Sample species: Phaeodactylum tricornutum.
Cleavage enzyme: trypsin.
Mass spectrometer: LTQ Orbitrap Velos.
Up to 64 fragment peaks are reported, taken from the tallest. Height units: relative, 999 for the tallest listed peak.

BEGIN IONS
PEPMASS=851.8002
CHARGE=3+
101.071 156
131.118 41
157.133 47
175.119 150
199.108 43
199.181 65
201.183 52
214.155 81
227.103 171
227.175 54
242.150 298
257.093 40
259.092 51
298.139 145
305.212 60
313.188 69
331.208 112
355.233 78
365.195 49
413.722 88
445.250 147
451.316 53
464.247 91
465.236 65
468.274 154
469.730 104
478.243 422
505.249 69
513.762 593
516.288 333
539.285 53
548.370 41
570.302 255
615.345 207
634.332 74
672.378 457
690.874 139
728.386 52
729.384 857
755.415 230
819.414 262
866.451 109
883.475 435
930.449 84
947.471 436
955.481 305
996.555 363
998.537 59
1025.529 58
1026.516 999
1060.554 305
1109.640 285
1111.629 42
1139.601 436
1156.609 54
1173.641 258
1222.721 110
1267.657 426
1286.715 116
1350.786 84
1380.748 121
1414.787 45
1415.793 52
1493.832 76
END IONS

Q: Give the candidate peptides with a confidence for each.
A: (itraq8)-YFNPEAIQILIQM(ox)GVANGVR, probability 99%

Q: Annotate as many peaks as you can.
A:
101.071,immonium Q
175.119,y1
199.108,int PE-CO
199.181,int IL-CO
214.155,int IQ-CO
227.103,int PE
227.175,int IL
242.150,int IQ
298.139,int PEA
305.212,intact tag
313.188,int AIQ
331.208,y3
355.233,int IQI
445.250,y4
468.274,b1
516.288,y5
539.285,int PEAIQ
615.345,b2
672.378,y7
729.384,b3
755.415,y8-CH4SO
819.414,y8
883.475,y9-CH4SO
930.449,y9-NH3
947.471,y9
955.481,b5
996.555,y10-CH4SO
1026.516,b6
1060.554,y10
1109.640,y11-CH4SO
1139.601,b7
1156.609,y11-NH3
1173.641,y11
1222.721,y12-CH4SO
1267.657,b8
1286.715,y12
1350.786,y13-CH4SO
1380.748,b9
1414.787,y13
1415.793,y13 isotope
1493.832,b10

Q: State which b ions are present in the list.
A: b1, b2, b3, b5, b6, b7, b8, b9 and b10.

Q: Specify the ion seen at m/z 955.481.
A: The peak at m/z 955.481 is assigned to b5, which represents the first 5 residues (YFNPE), charge 1+.

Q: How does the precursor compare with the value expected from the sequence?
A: Theoretical m/z 851.7982; mass error +2.3 ppm.